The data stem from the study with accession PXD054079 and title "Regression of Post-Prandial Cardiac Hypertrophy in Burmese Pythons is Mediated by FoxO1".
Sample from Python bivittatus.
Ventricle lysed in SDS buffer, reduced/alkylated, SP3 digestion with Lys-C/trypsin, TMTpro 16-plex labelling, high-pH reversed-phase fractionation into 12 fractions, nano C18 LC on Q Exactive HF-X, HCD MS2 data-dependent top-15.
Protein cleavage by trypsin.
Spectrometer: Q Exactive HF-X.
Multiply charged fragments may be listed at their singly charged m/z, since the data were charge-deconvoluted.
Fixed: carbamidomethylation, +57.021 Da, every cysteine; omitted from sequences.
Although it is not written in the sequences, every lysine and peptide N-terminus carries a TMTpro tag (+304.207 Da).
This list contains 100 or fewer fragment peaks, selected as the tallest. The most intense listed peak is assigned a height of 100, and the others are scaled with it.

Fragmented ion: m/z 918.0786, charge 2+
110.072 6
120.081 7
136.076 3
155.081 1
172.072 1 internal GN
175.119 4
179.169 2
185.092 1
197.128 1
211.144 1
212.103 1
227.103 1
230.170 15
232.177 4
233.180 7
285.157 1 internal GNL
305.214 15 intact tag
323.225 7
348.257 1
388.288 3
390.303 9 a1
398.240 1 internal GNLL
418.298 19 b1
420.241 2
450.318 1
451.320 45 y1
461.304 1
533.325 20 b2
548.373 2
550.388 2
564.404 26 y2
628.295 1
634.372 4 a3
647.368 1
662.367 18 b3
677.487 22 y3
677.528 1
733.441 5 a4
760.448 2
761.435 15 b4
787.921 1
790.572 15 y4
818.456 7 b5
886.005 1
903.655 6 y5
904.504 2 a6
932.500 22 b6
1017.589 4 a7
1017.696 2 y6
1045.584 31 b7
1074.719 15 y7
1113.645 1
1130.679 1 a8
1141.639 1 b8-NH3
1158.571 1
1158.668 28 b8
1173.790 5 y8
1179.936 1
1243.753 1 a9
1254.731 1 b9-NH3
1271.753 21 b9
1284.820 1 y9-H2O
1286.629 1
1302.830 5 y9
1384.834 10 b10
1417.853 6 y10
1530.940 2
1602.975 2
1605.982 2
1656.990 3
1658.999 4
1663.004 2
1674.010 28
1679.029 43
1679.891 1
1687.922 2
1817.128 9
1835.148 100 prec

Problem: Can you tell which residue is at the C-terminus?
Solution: K (lysine).

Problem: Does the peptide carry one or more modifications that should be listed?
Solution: No, there is none to report.

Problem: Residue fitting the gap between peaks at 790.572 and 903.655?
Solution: The residue mass of leucine or isoleucine (L/I) is 113.084, which matches the gap of 113.083.

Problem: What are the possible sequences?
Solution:
#1 IDEVGNLLLLK [0.99]

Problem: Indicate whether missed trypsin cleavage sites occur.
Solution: None present.

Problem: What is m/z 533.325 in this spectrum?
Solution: m/z 533.325 is b2: the first 2 residues (ID), charge 1+.

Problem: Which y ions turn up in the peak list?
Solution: y1, y2, y3, y4, y5, y6, y7, y8, y9 and y10.